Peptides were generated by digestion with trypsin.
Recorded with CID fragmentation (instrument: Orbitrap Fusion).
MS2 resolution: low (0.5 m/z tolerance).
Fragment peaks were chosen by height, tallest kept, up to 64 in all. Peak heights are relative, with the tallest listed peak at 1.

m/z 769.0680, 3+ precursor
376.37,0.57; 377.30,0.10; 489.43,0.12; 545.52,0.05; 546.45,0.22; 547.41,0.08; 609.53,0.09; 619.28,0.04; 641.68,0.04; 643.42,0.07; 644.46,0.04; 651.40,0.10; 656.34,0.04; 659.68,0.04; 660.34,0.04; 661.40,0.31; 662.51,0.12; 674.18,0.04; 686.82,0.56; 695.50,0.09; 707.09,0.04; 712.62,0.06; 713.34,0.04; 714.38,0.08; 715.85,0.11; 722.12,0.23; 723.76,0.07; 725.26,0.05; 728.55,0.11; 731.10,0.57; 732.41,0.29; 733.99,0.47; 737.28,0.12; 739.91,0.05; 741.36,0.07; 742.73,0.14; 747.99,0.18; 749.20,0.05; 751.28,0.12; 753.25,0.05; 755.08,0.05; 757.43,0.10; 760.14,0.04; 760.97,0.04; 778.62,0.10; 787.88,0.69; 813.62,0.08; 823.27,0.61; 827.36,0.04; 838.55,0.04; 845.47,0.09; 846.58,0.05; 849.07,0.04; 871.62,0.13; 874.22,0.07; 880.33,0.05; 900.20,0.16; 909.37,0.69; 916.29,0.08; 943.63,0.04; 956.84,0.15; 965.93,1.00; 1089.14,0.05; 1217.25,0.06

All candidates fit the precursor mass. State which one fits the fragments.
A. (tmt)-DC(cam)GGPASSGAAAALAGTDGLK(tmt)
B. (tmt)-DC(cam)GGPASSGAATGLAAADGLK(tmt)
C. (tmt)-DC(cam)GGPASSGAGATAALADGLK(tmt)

Answer: C
Ion types: b and y; matched: 10 for A, 11 for B and 14 for C.

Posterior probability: 99%
Peak labels:
  376.37 y1
  377.30 y1 iso1
  489.43 y2
  546.45 y3
  547.41 y3 iso1
  619.28 b4
  643.42 y4-18
  661.40 y4
  662.51 y4 iso1
  695.50 b14^2+
  714.38 y5-18
  722.12 b15-18^2+
  731.10 b15^2+
  732.41 y5
  760.14 y15^2+
  778.62 b16-18^2+
  787.88 b16^2+
  823.27 b17^2+
  845.47 y6
  846.58 y6 iso1
  871.62 b18-18^2+
  874.22 b7
  900.20 b19-18^2+
  909.37 b19^2+
  965.93 b20^2+